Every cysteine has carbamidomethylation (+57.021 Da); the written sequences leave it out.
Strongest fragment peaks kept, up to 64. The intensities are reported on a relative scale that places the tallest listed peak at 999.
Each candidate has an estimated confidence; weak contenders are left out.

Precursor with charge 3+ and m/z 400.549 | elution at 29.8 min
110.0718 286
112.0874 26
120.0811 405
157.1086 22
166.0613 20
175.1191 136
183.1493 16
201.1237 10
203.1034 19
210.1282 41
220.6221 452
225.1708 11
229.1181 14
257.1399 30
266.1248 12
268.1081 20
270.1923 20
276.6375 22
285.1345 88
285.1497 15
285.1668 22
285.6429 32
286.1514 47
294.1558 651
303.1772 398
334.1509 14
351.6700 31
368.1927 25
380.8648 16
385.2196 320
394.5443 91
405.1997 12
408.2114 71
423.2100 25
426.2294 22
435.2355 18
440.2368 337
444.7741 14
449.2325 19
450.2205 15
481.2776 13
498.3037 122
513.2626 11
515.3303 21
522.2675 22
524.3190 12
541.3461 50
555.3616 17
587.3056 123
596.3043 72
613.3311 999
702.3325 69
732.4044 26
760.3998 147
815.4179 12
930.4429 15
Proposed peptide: RLDLDFHQR [99%]
Modifications: none; Molecular formula: C52H82N18O15
Fragment annotation: [(613.33, "b5"), (294.16, "y4(2+)"), (220.62, "y3(2+)"), (120.08, "immonium F"), (303.18, "y2"), (440.24, "y3"), (385.22, "b3"), (110.07, "immonium H"), (760.40, "b6"), (175.12, "y1"), (587.31, "y4"), (498.30, "b4"), (394.54, "p-H2O(3+)"), (285.13, "internal FH"), (596.30, "b5-NH3"), (408.21, "y6(2+)"), (702.33, "y5"), (286.15, "y2-NH3"), (285.64, "y4-NH3(2+)"), (351.67, "y5(2+)"), (257.14, "internal FH-CO"), (112.09, "immonium R-NH3"), (732.40, "a6"), (368.19, "b3-NH3"), (423.21, "y3-NH3"), (522.27, "y8(2+)"), (157.11, "y1-H2O"), (285.17, "y2-H2O"), (270.19, "b2"), (449.23, "b7(2+)"), (930.44, "y7"), (229.12, "internal LD"), (481.28, "b4-NH3"), (266.12, "internal HQ"), (815.42, "y6"), (513.26, "b8(2+)"), (201.12, "internal LD-CO")]

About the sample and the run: Derived from Homo sapiens. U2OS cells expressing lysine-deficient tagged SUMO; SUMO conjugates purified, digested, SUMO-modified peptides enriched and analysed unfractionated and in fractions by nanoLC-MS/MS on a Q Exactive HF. Sample details: strain: U2OS; material: cells; method: Q Exactive HF; fraction: F4. The digestion used trypsin. Fragmentation was done with HCD.